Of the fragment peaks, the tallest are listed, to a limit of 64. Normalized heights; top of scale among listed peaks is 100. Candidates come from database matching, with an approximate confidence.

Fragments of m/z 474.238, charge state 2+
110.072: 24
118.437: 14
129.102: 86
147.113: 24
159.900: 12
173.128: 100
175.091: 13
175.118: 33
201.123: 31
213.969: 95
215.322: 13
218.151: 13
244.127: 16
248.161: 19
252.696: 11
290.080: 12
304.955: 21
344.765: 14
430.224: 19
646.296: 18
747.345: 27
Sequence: TVTPEGDTK, confident
Chemical formula: C39H66N10O17
Monoisotopic mass: 946.4607 Da
Intensity explained: 50%
Bond coverage: 4 of 8
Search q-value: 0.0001
Precursor neutral mass: 946.461 Da
Order not shown by the fragments: T1-V2, P4-D7
Explained peaks:
| m/z | ion |
|---|---|
| 129.102 | y1-H2O+ |
| 147.113 | y1+ |
| 173.128 | a2+ |
| 201.123 | b2+ |
| 248.161 | y2+ |
| 646.296 | y6+ |
| 747.345 | y7+ |

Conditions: The sample under study is from Mycobacterium tuberculosis. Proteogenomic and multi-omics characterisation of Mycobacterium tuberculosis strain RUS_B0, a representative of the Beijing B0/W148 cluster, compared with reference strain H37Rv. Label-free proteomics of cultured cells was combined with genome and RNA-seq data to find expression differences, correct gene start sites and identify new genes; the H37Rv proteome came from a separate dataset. Experimental condition: material: cells; medium: Middlebrook 7H9 with OADC; extract: whole-cell lysate, in-gel trypsin digest. Enzyme used for proteolysis: trypsin. Tandem mass spectra were obtained on Q Exactive.